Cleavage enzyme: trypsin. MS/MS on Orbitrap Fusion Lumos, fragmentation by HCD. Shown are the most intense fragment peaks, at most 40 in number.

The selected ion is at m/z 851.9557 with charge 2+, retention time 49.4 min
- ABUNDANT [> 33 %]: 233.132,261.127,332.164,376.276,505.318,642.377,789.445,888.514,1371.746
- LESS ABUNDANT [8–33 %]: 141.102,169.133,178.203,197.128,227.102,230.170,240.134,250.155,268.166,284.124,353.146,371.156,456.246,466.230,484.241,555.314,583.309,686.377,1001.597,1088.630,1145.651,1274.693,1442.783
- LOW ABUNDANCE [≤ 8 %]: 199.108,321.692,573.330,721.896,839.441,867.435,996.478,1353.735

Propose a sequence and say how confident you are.
M[Oxidation]IAPEGSLVFHEK[TMT6plex] (prob. 0.99)

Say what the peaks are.
376.276 y1 | 505.318 y2 | 642.377 y3 | 789.445 y4 | 888.514 y5 | 1001.597 y6 | 1088.630 y7 | 1145.651 y8 | 573.330 y8 2+ | 1274.693 y9 | 1371.746 y10 | 686.377 y10 2+ | 1442.783 y11 | 721.896 y11 2+ | 261.127 b2 | 332.164 b3 | 1353.735 y10-H2O | 197.128 b2-CH4SO | 268.166 b3-CH4SO | 233.132 a2 | 199.108 int PE-CO | 227.102 int PE | 284.124 int PEG | 371.156 int PEGS | 484.241 int PEGSL | 583.309 int PEGSLV | 230.170 cleaved tag

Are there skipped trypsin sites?
Count: 0.